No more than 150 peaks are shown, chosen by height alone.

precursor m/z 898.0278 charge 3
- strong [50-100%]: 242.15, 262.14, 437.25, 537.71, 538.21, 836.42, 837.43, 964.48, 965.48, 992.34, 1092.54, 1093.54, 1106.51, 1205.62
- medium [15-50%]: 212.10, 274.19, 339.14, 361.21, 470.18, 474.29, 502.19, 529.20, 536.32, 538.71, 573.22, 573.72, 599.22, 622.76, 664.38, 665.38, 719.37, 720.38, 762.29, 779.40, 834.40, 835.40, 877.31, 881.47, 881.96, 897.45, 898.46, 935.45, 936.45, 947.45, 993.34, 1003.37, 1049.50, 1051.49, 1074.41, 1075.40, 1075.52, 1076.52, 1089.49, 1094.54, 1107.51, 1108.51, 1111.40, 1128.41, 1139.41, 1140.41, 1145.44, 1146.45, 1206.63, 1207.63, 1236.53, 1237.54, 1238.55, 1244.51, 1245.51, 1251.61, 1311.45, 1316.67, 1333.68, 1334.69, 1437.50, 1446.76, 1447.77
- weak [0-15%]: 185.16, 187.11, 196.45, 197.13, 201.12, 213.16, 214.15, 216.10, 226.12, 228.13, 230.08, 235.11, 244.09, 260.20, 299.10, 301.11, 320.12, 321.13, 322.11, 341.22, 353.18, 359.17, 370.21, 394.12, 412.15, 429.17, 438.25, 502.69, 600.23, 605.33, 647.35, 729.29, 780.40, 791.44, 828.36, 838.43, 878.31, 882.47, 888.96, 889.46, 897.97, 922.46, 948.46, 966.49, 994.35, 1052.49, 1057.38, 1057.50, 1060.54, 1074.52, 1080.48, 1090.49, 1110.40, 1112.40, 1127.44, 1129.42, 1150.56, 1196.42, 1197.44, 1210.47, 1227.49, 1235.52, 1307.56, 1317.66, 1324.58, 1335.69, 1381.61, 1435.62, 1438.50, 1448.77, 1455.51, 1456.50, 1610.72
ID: SNHMEYDDFGDGSMGNTDGGMLVDK [near certain]
Mods: none
Precursor mass error: +3.4 ppm
Matched intensity: 31%
Cleavages seen: 20 of 24
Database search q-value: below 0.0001
Order not fixed by the main ion series: S1-H3, D24-K25
Peak annotations: 230.08 -> int. GDG | 262.14 -> y2 | 320.12 -> int. DFG | 321.13 -> b3-18 | 322.11 -> b3-17 | 339.14 -> b3 | 359.17 -> int. GGML | 361.21 -> y3 | 394.12 -> int. YDD | 470.18 -> b4 | 474.29 -> y4 | 599.22 -> b5 | 600.23 -> b5 M+1 | 605.33 -> y5 | 719.37 -> y7 | 720.38 -> y7 M+1 | 762.29 -> b6 | 834.40 -> y8 | 835.40 -> y8 M+1 | 877.31 -> b7 | 878.31 -> b7 M+1 | 935.45 -> y9 | 936.45 -> y9 M+1 | 992.34 -> b8 | 993.34 -> b8 M+1 | 994.35 -> b8 M+2 | 1049.50 -> y10 | 1089.49 -> y11-17 | 1090.49 -> y11-17 M+1 | 1106.51 -> y11 | 1107.51 -> y11 M+1 | 1108.51 -> y11 M+2 | 1139.41 -> b9 | 1140.41 -> b9 M+1 | 1196.42 -> b10 | 1197.44 -> b10 M+1 | 1237.54 -> y12 | 1238.55 -> y12 M+1 | 1307.56 -> y13-17 | 1311.45 -> b11 | 1324.58 -> y13 | 1381.61 -> y14 | 1437.50 -> b13-18 | 1438.50 -> b13-18 M+1 | 1455.51 -> b13 | 1456.50 -> b13 M+1
Probable co-eluting peptide: TGSDNADNGGNAAVLQLQQGDQVYVR/3 at m/z 897.43, with 274.19 -> y2 | 437.25 -> y3 | 536.32 -> y4 | 664.38 -> y5 | 779.40 -> y6 | 836.42 -> y7 | 964.48 -> y8 | 1003.37 -> b11 | 1074.41 -> b12 | 1092.54 -> y9 | 1145.44 -> b13 | 1205.62 -> y10 | 1244.51 -> b14 | 1333.68 -> y11 | 1446.76 -> y12

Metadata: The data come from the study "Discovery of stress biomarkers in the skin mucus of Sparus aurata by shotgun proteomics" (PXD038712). Organism: Sparus aurata. Sample conditions: material: skin mucus; treatment: hypoxia. Protease for the digest: trypsin. Instrument = Q Exactive.